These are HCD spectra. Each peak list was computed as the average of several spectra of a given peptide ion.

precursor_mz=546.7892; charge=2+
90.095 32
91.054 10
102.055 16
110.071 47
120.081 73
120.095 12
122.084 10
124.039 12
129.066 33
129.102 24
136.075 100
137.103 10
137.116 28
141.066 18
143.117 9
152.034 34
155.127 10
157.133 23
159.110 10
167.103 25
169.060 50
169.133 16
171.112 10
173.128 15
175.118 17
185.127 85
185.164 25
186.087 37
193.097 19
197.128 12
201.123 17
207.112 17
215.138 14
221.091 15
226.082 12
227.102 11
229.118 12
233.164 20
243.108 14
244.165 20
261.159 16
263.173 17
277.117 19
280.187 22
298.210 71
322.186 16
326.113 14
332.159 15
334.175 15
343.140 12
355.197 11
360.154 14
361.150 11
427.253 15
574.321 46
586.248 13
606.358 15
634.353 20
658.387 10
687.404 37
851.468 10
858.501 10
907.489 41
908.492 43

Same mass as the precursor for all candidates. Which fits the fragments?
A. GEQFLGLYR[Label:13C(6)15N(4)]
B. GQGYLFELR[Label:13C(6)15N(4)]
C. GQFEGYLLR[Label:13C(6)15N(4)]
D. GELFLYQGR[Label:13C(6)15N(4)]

B fits best. The number of matched b and y ions is 1 for A, 8 for B, 4 for C and 1 for D.

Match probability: 0.99
Annotation: Y immonium = 136.075 | y1 = 185.127 | F immonium = 120.081 | y2 = 298.210 | b2-NH3 = 169.060 | y4 = 574.321 | y7 isotope = 908.492 | y7 = 907.489 | b2 = 186.087 | y5 = 687.404 | E immonium = 102.055 | y3 = 427.253 | GYL internal = 334.175 | b3 = 243.108 | b3-NH3 = 226.082